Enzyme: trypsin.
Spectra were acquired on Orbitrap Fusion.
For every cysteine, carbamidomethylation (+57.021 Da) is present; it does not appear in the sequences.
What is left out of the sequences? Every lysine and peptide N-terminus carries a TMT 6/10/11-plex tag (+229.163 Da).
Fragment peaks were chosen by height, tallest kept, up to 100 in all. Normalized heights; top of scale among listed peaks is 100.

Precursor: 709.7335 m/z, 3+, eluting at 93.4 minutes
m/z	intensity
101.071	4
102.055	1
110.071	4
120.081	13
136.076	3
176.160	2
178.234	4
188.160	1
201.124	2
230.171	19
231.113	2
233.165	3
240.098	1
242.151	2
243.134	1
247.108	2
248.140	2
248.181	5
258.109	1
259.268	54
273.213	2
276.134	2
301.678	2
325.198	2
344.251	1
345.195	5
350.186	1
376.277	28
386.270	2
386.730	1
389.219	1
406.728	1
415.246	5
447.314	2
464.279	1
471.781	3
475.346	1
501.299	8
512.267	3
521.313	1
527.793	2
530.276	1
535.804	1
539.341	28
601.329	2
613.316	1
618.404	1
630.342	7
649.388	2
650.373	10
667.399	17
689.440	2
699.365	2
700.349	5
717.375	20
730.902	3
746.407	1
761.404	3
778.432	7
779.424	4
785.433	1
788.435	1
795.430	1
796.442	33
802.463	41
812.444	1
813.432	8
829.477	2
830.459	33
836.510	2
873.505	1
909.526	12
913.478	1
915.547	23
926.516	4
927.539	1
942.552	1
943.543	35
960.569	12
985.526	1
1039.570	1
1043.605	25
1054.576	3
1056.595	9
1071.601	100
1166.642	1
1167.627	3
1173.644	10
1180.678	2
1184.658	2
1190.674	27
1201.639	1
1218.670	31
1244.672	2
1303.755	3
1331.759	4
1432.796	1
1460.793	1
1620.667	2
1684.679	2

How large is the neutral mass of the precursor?
It is 2126.179 Da, since (m/z − 1.00728) × 3 gives that value.

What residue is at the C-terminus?
K, lysine.

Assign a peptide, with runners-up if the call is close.
RDESIIQFIEQYK
Reliability: 99%

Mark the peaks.
376.277 y1; 539.341 y2; 667.399 y3; 796.442 y4; 909.526 y5; 1056.595 y6; 1184.658 y7; 386.270 b1; 501.299 b2; 630.342 b3; 717.375 b4; 830.459 b5; 943.543 b6; 1071.601 b7; 1218.670 b8; 1331.759 b9; 1460.793 b10; 730.902 b10++; 649.388 y3-H2O; 650.373 y3-NH3; 778.432 y4-H2O; 1039.570 y6-NH3; 1166.642 y7-H2O; 1167.627 y7-NH3; 242.151 b2-H2O++; 613.316 b3-NH3; 699.365 b4-H2O; 700.349 b4-NH3; 350.186 b4-H2O++; 812.444 b5-H2O; 813.432 b5-NH3; 406.728 b5-H2O++; 926.516 b6-NH3; 1054.576 b7-NH3; 527.793 b7-NH3++; 1201.639 b8-NH3; 601.329 b8-NH3++; 802.463 a5; 915.547 a6; 1043.605 a7; 1190.674 a8; 1303.755 a9; 1432.796 a10; 201.124 int. SI; 240.098 int. EQ-H2O; 243.134 int. IE; 248.140 int. QF-CO; 258.109 int. EQ; 276.134 int. QF; 389.219 int. IQF; 101.071 Q immonium; 102.055 E immonium; 120.081 F immonium; 136.076 Y immonium; 230.171 tag ion

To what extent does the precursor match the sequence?
Calculated m/z: 709.7332; error: +0.4 ppm.

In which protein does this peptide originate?
Glutamate--tRNA ligase (gltX, P22250), residues 256 to 268.

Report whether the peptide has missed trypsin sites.
1 missed, following R1.